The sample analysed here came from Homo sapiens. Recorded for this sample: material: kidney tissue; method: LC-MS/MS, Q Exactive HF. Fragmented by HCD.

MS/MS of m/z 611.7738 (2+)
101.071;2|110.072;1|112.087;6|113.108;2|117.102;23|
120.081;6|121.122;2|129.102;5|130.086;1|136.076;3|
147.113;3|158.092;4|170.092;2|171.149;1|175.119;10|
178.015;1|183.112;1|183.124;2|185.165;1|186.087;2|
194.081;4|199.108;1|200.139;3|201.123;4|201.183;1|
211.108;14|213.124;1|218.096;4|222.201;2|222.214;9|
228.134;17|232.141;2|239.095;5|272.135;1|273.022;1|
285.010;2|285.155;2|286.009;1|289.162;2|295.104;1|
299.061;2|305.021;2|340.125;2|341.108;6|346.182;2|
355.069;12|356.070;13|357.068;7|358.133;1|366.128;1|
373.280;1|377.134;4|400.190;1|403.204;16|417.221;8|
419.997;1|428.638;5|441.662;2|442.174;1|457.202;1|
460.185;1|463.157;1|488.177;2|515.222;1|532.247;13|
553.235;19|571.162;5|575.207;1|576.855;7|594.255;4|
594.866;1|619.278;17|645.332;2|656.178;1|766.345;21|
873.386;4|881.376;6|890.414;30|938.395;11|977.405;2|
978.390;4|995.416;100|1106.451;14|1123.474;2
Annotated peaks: 175.119 (y1 +R) | 232.141 (y2 +G) | 346.182 (y3 +N) | 403.204 (y4 +G) | 532.247 (y5 +E) | 619.278 (y6 +S) | 766.345 (y7 +F) | 881.376 (y8 +D) | 938.395 (y9 +G) | 995.416 (y10 +G) | 1123.474 (y11 +Q) | 228.134 (b2 +VQ) | 285.155 (b3 +G) | 457.202 (b5 +GD) | 158.092 (y1-NH3) | 515.222 (y5-NH3) | 977.405 (y10-H2O) | 978.390 (y10-NH3) | 1106.451 (y11-NH3) | 553.235 (y11-H2O++) | 211.108 (b2-NH3) | 200.139 (a2) | 186.087 (int(QG)) | 358.133 (int(QGGD)) | 101.071 (imm(Q)) | 112.087 (imm(R-NH3)) | 120.081 (imm(F))
Call: VQGGDFSEGNGR
Match probability: 99%
Mods: none | Monoisotopic mass: 1221.5374 Da | Mass error: -3.6 ppm | Bond coverage: 11 of 11 | Organism: Homo sapiens | Measured neutral mass: 1221.533 Da | Order not fixed by the main ion series: none